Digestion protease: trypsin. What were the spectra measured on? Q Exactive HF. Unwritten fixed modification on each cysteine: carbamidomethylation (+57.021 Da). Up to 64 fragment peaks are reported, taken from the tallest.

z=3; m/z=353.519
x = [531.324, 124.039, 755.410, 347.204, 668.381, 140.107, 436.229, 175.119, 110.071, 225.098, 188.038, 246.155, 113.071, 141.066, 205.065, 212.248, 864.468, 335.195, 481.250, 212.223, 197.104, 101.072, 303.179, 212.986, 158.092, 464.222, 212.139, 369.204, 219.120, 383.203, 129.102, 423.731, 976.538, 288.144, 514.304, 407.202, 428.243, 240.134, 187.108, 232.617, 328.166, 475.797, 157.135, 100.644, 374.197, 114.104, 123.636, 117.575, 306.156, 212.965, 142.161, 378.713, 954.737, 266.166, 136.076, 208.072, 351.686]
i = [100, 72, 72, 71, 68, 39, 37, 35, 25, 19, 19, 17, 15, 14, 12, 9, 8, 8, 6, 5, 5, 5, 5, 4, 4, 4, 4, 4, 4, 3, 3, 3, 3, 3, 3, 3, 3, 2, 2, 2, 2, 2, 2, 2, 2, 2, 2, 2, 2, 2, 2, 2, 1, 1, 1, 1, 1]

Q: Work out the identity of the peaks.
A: {"175.119": "y1+", "246.155": "y2+", "347.204": "y3+", "531.324": "y4+", "266.166": "y4++", "668.381": "y5+", "755.410": "y6+", "205.065": "b2+", "407.202": "b7++", "158.092": "y1-NH3+", "514.304": "y4-NH3+", "369.204": "y6-H2O++", "141.066": "b2-CH4SO+", "240.134": "b3-CH4SO+", "464.222": "b5-CH4SO+", "187.108": "int(VS)", "197.104": "int(SH-CO)", "225.098": "int(SH)", "110.071": "H immonium"}

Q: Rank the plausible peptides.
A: GM(ox)VSHK(prop)TAR
How sure: 0.90

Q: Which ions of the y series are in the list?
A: y1, y2, y3, y4, y5 and y6.

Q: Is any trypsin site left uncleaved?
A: No site was missed.